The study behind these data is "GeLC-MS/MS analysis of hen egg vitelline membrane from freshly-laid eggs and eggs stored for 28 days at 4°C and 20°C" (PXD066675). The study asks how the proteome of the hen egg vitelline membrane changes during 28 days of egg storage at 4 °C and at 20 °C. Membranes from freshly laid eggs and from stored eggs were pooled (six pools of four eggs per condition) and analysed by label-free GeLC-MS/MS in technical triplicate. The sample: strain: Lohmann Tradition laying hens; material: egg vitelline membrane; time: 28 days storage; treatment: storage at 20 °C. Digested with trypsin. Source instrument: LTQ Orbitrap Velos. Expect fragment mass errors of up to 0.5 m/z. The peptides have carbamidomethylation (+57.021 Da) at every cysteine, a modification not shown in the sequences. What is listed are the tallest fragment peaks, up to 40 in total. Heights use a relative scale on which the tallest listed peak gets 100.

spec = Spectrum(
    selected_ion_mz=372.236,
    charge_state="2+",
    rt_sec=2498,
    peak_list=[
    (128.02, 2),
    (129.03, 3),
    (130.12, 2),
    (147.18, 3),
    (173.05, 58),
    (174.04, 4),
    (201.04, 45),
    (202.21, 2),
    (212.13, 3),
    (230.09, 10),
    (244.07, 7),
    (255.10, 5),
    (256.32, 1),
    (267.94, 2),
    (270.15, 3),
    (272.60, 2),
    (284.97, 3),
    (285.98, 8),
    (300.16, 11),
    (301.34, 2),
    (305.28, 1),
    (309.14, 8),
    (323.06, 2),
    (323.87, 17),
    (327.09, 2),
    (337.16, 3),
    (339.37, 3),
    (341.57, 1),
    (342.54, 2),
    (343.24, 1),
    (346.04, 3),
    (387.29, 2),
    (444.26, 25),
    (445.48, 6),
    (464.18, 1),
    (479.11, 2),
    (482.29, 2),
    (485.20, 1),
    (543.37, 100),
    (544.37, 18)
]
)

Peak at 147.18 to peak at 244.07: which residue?
It works out to 96.89, which fits proline (P) (residue mass 97.05).

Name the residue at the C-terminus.
Lysine, K.

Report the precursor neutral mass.
Applying (m/z − 1.00728) × 2 yields 742.457 Da.

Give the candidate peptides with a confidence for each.
* SLVSIPK (highly likely)

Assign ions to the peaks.
y1-H2O (129.03), y1 (147.18), a2 (173.05), b2 (201.04), y2 (244.07), b3 (300.16), y4 (444.26), b5-H2O (482.29), y5 (543.37), y5+i (544.37)

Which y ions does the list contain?
y1, y2, y4 and y5.

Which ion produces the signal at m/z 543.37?
m/z 543.37 is y5: the last 5 residues (VSIPK), charge 1+.

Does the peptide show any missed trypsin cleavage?
Count: 0.

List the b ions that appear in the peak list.
b2 and b3.